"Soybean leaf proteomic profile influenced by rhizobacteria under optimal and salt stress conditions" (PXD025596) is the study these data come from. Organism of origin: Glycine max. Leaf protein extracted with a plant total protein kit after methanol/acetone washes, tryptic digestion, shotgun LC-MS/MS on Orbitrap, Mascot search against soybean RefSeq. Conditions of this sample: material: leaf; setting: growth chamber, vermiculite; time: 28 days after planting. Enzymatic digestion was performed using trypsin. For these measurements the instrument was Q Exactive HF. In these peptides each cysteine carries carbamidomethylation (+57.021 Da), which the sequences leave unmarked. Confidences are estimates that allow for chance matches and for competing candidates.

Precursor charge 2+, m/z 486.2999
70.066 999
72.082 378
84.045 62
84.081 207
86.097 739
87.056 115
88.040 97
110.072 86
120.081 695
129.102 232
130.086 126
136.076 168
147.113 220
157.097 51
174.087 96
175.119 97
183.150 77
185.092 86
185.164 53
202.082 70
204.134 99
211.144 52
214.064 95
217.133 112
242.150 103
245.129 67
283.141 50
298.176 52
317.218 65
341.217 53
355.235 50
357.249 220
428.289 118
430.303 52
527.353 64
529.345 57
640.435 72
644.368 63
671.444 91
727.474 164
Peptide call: FPSLVAPIK 99%
Modifications: none
Chemical formula: C48H78N10O11
Calculated mass: 970.5852 Da
Matched intensity: 75%
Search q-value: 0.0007
Protein: glycine--tRNA ligase (LOC100810476, I1KZJ9)
Location: 605-613
Observed mass: 970.585 Da
Explained peaks:
  147.113 y1
  357.249 y3
  428.289 y4
  527.353 y5
  640.435 y6
  727.474 y7
  245.129 b2
  129.102 y1-H2O
  130.086 y1-NH3
  355.235 y7-H2O++
  217.133 a2
  157.097 PS-CO internal
  183.150 PI-CO internal
  185.092 PS internal
  211.144 PI internal
  298.176 PSL internal
  70.066 imm P
  72.082 imm V
  84.081 imm K-NH3
  86.097 imm L/I
  120.081 imm F